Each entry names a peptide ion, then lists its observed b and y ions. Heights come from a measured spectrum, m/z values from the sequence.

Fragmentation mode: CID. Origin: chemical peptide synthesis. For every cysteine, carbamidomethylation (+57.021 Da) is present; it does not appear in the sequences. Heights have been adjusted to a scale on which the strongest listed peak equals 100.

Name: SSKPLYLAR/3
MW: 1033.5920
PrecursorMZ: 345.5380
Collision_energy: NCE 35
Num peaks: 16
175.119 16 y1
180.124 23 y3++
246.156 65 y2
257.155 9 b5++
261.655 29 y4++
303.166 2 b3
338.687 12 b6++
359.240 100 y3
366.724 2 y6++
395.229 18 b7++
430.747 24 b8++
474.287 12 y8++
513.303 30 b5
522.303 19 y4
676.366 25 b6
732.440 1 y6